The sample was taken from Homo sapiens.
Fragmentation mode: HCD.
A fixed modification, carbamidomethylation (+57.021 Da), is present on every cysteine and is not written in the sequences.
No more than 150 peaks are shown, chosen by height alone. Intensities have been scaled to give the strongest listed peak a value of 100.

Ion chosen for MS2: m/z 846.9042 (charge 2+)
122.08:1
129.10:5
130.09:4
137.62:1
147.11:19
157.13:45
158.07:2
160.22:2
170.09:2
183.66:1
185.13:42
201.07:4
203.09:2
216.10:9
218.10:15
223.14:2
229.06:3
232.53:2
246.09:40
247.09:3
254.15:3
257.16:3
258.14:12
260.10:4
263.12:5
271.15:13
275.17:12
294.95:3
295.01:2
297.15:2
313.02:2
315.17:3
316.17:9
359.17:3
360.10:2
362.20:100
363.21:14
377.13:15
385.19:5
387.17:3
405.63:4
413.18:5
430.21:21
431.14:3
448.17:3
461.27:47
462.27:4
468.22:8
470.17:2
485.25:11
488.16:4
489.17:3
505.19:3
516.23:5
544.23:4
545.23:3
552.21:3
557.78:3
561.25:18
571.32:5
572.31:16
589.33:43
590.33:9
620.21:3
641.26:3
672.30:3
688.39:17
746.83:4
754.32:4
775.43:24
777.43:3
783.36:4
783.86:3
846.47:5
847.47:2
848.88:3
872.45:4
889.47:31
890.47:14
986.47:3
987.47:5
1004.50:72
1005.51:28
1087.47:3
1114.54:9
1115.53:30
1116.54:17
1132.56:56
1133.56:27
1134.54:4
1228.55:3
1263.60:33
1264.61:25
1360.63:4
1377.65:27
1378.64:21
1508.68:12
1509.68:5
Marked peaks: 129.10 [y1-H2O]; 130.09 [y1-NH3]; 147.11 [y1]; 157.13 [a2]; 185.13 [b2]; 216.10 [internal-SQ]; 218.10 [internal-MN-CO]; 246.09 [internal-MN]; 247.09 [internal-MN 13C]; 257.16 [y2-H2O]; 258.14 [y2-NH3]; 260.10 [internal-MQ]; 275.17 [y2]; 297.15 [internal-SVQ-H2O]; 315.17 [internal-SVQ]; 316.17 [b3]; 359.17 [internal-IMN]; 362.20 [y3]; 363.21 [y3 13C]; 377.13 [internal-MNM]; 413.18 [b4-NH3]; 430.21 [b4]; 461.27 [y4]; 462.27 [y4 13C]; 489.17 [internal-NMQD]; 544.23 [b5-NH3]; 545.23 [b5-NH3 13C]; 557.78 [y10-H2O++]; 561.25 [b5]; 571.32 [y5-H2O]; 572.31 [y5-NH3]; 589.33 [y5]; 590.33 [y5 13C]; 688.39 [y6]; 775.43 [y7]; 872.45 [y8-NH3]; 889.47 [y8]; 890.47 [y8 13C]; 987.47 [y9-NH3]; 1004.50 [y9]; 1005.51 [y9 13C]; 1114.54 [y10-H2O]; 1115.53 [y10-NH3]; 1116.54 [y10-NH3 13C]; 1132.56 [y10]; 1133.56 [y10 13C]; 1263.60 [y11]; 1264.61 [y11 13C]; 1377.65 [y12]; 1508.68 [y13]; 1509.68 [y13 13C]
Likeliest peptide: AIMNMQDNSVQVSQK (confidence 99%)
Molecular formula: C68H117N21O25S2 | Intensity explained: 84% | Cleavages seen: 13 of 14 | Taxon: Homo sapiens | Neutral mass: 1691.794 Da